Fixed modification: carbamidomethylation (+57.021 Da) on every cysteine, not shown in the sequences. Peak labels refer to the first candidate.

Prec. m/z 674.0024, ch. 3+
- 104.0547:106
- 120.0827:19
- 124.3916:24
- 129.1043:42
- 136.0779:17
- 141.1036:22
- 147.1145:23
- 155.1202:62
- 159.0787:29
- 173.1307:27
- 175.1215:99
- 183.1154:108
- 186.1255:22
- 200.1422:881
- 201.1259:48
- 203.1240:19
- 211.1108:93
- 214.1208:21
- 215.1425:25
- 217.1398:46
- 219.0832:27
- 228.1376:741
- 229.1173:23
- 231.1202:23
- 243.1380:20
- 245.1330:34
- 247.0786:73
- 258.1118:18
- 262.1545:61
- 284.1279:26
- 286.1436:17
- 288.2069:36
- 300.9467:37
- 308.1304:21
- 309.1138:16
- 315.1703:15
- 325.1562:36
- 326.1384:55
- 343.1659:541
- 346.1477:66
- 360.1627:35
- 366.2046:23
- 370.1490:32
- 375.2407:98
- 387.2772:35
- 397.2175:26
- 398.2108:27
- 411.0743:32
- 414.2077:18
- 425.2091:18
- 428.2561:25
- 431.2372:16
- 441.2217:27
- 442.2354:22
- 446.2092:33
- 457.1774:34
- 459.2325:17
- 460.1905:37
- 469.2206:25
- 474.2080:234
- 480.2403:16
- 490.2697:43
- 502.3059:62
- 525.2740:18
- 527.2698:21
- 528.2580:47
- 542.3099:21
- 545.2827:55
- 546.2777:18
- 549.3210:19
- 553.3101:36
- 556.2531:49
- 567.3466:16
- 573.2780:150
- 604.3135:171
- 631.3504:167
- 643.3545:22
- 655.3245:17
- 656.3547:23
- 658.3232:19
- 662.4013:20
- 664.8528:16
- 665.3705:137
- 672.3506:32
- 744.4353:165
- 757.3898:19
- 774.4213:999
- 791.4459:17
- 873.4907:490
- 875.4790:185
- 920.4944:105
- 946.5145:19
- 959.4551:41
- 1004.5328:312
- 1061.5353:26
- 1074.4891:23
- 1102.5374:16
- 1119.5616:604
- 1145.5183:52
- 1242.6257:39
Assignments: 200.14 is b2, 343.17 is internal DLN, 875.48 is y7, 631.35 is y5, 744.44 is y6, 183.12 is b2-17, 104.05 is immonium M, 175.12 is y1, 502.31 is y4, 1145.52 is b11, 959.46 is b9, 288.21 is y2, 387.28 is y3, 1061.54 is y9, 428.26 is b4, 1074.49 is b10, 643.35 is b6, 946.51 is y8, 525.27 is b5-17, 414.21 is b8-17(2+), 315.17 is b3
Putative peptide: KADLNTSNDN(+0.98)AMLEDVIR
Confidence: 0.98
Mods: deamidation on N10; Monoisotopic mass: 2018.9579 Da; Explained intensity: 30%; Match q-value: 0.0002; Neutral mass: 2018.985 Da; Stretches of unproven order: K1-A2, N5-T6, S7-D9

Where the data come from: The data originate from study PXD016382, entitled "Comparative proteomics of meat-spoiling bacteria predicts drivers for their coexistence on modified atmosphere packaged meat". Conditions of this sample: material: bacterial cells; medium: meat simulation medium; time: exponential growth phase. Cleaved with trypsin. MS/MS on Q Exactive HF-X, fragmentation by HCD.